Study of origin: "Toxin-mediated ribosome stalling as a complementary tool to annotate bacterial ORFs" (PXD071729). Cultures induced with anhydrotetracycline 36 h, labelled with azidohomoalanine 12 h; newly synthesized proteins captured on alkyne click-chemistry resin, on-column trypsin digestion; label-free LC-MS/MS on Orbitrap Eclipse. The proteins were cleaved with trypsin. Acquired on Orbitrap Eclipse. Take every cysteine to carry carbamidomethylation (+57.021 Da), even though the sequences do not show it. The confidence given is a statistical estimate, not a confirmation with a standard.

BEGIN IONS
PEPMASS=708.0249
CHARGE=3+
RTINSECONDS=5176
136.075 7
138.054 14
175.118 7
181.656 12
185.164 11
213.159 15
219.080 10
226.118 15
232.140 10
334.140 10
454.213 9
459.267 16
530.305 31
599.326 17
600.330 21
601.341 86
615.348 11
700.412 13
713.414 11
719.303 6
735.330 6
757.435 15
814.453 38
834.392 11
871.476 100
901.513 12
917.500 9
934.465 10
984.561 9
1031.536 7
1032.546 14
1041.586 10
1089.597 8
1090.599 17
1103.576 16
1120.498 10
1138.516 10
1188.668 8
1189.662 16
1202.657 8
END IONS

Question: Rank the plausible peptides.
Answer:
1. AM(+15.99)SSLGSSLGSSGLGGGVAANLGR	confident

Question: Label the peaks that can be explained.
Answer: 175.118 -> y1+, 219.080 -> b2+, 232.140 -> y2+, 459.267 -> y4+, 530.305 -> y5+, 599.326 -> y14-H2O++, 601.341 -> y6+, 700.412 -> y7+, 719.303 -> b8-H2O+, 757.435 -> y8+, 814.453 -> y9+, 871.476 -> y10+, 984.561 -> y11+, 1041.586 -> y12+, 1120.498 -> b13-H2O+, 1138.516 -> b13+

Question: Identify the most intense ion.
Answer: The ion y10+ accounts for m/z 871.476: the last 10 residues (GGGVAANLGR), charge 1+.

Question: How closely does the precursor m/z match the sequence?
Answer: The error is +2.1 ppm, given a calculated m/z of 708.0234.

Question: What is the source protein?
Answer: PPE family protein PPE18 (PPE18, L7N675), residues 288 to 311.

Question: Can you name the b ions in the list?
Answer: b2 and b13.